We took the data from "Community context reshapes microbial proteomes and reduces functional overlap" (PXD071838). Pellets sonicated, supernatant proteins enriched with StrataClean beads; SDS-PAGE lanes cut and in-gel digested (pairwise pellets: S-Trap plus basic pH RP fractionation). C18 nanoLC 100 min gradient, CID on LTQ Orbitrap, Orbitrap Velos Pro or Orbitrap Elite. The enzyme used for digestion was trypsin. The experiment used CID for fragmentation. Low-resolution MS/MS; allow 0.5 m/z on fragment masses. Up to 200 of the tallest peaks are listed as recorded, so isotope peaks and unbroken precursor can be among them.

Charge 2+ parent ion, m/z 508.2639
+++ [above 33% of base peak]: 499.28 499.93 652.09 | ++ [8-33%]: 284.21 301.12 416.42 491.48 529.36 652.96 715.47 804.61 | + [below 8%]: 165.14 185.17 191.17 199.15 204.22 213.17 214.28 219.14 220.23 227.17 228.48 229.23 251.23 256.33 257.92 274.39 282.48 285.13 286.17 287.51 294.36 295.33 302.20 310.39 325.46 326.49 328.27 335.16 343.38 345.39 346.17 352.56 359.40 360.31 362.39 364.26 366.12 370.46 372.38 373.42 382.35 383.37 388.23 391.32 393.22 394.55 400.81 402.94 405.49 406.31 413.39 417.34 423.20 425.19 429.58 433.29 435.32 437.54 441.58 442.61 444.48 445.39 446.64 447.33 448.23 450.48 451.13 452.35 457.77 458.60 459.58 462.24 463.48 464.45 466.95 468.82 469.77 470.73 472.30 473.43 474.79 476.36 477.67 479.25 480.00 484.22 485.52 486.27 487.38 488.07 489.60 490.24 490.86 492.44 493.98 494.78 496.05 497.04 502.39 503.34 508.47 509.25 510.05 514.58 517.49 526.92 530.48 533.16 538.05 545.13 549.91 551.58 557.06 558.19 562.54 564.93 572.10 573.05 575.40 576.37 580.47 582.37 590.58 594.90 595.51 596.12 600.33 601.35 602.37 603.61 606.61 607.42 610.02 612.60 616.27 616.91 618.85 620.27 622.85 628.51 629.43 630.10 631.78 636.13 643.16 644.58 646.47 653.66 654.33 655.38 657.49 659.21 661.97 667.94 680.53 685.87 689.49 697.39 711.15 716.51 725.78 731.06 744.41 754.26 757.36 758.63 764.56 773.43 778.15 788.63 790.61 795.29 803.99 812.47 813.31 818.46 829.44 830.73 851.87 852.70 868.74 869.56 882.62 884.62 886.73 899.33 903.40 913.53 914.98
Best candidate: WNSVLPDGK
Est. probability: 0.99
Molecular formula: C46H70N12O14 | Calculated mass: 1014.5134 Da | Precursor mass error: -0.2 ppm | Explained intensity: 27% | Backbone bonds with an ion: 5 of 8 | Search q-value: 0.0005 | Source protein: alpha-L-rhamnosidase (SAMN02745229_01131, A0A1M5WRS6) | Species: Butyrivibrio fibrisolvens
Fragment ions: 204.22 = y(2); 416.42 = y(4); 529.36 = y(5); 628.51 = y(6); 715.47 = y(7); 301.12 = b(2); 388.23 = b(3); 600.33 = b(5); 284.21 = b(2)-NH3; 582.37 = b(5)-H2O; 499.28 = parent-H2O^2; 417.34 = y(4) iso1; 530.48 = y(5) iso1; 601.35 = b(5) iso1; 629.43 = y(6) iso1; 716.51 = y(7) iso1